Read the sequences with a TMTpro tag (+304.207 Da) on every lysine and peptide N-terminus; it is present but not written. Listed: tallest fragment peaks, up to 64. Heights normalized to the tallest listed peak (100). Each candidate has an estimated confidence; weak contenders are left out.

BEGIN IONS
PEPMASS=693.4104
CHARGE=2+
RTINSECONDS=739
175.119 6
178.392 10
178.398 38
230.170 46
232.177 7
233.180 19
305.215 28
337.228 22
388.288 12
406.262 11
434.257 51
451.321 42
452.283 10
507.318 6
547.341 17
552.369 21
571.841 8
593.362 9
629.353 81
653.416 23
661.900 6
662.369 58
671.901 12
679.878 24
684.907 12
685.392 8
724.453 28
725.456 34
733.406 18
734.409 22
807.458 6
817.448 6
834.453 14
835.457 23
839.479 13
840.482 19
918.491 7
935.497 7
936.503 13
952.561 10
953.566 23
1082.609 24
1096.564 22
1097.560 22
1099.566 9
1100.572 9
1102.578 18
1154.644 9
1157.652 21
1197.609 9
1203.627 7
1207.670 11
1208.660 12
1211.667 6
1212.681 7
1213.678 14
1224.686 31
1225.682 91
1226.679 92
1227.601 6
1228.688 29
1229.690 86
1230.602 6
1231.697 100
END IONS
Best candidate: ELDATTK
Posterior probability: 99%
Mods: only the fixed ones | Molecular formula: C48[13C]14H106N10[15N]4O20 | Precursor error: +0.3 ppm | Intensity explained: 23% | Bonds covered: 6 of 6 | From protein: Myosin light chain 1 (MLC1, P53141) | Residues: 74-80 | Taxon: Saccharomyces cerevisiae | Stretches of unproven order: none
Marked peaks: y1 = 451.321; y2 = 552.369; y3 = 653.416; y4 = 724.453; y5 = 839.479; y6 = 952.561; b1 = 434.257; b2 = 547.341; b3 = 662.369; b4 = 733.406; b5 = 834.453; b6 = 935.497; a1 = 406.262; tag ion = 305.215

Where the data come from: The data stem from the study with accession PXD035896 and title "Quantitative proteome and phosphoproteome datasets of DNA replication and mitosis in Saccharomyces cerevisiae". Sample from Saccharomyces cerevisiae. Cells harvested by centrifugation, rinsed with 20% TCA, digested, TMT-labelled and multiplexed; proteome and phosphopeptide-enriched fractions analysed on Orbitrap Fusion Lumos and Orbitrap Eclipse. The sample: strain: W303; material: cells; genotype: wild type; medium: YEPD (yeast extract, peptone, glucose); method: TMT isobaric labelling. Digestion protease: trypsin. The experiment used HCD for fragmentation.